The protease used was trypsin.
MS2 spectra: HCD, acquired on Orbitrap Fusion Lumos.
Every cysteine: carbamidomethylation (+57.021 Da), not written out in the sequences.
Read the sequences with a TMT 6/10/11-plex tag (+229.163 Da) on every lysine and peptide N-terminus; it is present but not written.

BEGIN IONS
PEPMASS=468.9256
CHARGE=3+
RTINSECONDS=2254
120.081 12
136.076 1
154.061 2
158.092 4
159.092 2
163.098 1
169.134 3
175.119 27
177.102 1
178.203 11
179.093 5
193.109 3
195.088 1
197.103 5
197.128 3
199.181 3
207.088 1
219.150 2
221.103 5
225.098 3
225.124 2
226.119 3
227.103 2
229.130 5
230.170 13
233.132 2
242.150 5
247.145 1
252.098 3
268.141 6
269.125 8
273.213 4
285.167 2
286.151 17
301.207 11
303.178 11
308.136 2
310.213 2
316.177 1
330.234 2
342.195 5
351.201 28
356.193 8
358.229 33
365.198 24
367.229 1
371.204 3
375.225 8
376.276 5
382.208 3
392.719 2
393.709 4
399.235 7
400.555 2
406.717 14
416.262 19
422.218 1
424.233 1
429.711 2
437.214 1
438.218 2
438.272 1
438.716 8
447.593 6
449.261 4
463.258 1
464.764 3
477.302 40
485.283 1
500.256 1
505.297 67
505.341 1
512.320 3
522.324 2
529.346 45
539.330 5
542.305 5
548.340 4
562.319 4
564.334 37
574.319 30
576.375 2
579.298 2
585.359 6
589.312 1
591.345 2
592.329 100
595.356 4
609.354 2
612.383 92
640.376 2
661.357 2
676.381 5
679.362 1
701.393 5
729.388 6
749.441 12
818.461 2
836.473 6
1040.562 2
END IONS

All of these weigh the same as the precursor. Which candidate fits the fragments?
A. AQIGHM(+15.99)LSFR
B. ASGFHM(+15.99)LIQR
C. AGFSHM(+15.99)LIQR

Answer: C

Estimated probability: 99%
What each peak is: 120.081 = F immonium, 158.092 = y1-NH3, 175.119 = y1, 197.103 = SH-CO internal, 207.088 = SH-H2O internal, 225.098 = SH internal, 230.170 = intact tag, 242.150 = IQ internal, 273.213 = a1, 285.167 = y2-H2O, 286.151 = y2-NH3, 301.207 = b1, 303.178 = y2, 330.234 = a2, 356.193 = b5-H2O^2, 358.229 = b2, 365.198 = b5^2, 399.235 = y3-NH3, 416.262 = y3, 429.711 = b6-H2O^2, 438.716 = b6^2, 447.593 = prec-CH4SO^3, 477.302 = a3, 505.297 = b3, 512.320 = y4-NH3, 529.346 = y4, 564.334 = a4, 574.319 = b4-H2O, 592.329 = b4, 612.383 = y5-CH4SO, 676.381 = y5, 701.393 = a5, 729.388 = b5, 749.441 = y6-CH4SO, 836.473 = y7-CH4SO, 1040.562 = y9-CH4SO